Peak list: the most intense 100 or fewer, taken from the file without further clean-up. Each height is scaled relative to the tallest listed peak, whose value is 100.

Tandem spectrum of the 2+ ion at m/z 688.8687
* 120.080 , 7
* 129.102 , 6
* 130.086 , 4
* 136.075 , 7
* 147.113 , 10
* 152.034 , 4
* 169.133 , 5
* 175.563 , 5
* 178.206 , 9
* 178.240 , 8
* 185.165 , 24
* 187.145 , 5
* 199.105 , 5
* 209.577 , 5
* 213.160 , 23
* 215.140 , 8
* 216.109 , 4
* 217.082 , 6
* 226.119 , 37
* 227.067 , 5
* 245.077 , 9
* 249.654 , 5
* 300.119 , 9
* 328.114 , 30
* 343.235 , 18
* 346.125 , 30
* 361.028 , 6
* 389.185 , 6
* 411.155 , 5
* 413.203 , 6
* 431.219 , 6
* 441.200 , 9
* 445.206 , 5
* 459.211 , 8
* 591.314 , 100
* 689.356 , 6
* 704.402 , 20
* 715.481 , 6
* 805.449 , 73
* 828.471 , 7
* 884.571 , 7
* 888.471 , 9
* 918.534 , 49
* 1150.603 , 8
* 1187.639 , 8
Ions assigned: y1 +K 147.113, y5 591.314, y6 +L 704.402, y7 +T 805.449, y8 +I 918.534, b2 +ED 245.077, b3 +T 346.125, b4 +L 459.211, y1-H2O 129.102, y1-NH3 130.086, b2-H2O 227.067, b3-H2O 328.114, b4-H2O 441.200, a2 217.082, int. TL-CO 187.145, int. TL 215.140, int. PAFE 445.206, immonium F 120.080
Match: EDTLITLPAFEK
Confidence: high
Modified residues: none
Molecular formula: C63H101N13O21
Mass error: -0.5 ppm
Explained intensity: 61%
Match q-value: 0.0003
Species: Spodoptera frugiperda
Observed mass: 1375.723 Da

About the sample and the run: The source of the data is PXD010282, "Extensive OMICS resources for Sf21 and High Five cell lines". Species listed for the study: Spodoptera frugiperda and Trichoplusia ni. Sample details: strain: High Five; material: cells; extract: tryptic peptides, high pH reversed-phase prefractionated; method: MaxQuant Andromeda peak list, HCD FTMS. For digestion, trypsin was used. Multiply charged fragments may be listed at their singly charged m/z, since the data were charge-deconvoluted.